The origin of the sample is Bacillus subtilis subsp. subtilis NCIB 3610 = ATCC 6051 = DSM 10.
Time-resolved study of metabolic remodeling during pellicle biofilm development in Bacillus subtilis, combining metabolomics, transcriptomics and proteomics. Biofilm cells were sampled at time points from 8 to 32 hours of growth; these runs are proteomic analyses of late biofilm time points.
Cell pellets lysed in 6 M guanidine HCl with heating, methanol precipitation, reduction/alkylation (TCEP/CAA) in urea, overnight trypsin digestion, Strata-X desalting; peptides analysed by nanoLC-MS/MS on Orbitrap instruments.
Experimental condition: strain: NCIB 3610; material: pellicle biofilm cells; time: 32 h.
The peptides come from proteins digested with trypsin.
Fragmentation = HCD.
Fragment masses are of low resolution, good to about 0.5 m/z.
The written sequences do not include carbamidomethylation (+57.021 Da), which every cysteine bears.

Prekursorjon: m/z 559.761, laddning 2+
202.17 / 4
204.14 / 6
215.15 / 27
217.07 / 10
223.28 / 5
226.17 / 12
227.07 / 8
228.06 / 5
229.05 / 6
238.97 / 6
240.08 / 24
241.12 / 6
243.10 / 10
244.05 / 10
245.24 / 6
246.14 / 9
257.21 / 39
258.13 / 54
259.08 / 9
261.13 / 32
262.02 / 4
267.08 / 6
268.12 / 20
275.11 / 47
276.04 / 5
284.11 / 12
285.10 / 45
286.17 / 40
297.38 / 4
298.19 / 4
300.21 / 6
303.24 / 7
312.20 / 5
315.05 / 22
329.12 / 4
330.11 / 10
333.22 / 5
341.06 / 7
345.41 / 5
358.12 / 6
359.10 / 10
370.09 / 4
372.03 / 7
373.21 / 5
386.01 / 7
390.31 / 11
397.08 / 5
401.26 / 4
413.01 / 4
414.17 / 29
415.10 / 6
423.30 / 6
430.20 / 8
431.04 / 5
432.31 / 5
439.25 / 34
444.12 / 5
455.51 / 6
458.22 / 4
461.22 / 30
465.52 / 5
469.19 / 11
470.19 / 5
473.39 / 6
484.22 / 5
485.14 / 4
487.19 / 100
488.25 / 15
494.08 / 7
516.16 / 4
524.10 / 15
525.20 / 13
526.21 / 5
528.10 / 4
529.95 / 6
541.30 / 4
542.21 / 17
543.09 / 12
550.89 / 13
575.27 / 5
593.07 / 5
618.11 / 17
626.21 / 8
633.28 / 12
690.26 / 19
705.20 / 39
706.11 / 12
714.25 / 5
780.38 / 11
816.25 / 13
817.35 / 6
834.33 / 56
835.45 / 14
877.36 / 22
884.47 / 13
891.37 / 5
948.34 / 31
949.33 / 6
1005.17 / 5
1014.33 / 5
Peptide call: NGLESMPEGGK
Chance of being right: 99%
Alternative assignments: none
PTMs: none | Formula: C45H75N13O18S | Calculated monoisotopic mass: 1117.5074 Da | Source protein: Sporulation kinase D (kinD, O31671) | Protein positions: 414-424 | Protein's organism: Bacillus subtilis | Stretches of unproven order: N1-L3, P7-E8, G10-K11
Annotation:
487.19	y(5)+
834.33	y(8)+
285.10	b(3)+
705.20	y(7)+
257.21	a(3)+
261.13	y(3)+
414.17	b(4)+
268.12	b(3)-NH3+
618.11	y(6)+
488.25	y(5)+ iso1
835.45	y(8)+ iso1
550.89	parent-H2O++
706.11	y(7)+ iso1
469.19	y(5)-H2O+
243.10	y(3)-H2O+
204.14	y(2)+
415.10	b(4)+ iso1
267.08	b(3)-H2O+
397.08	b(4)-NH3+
484.22	b(5)-NH3+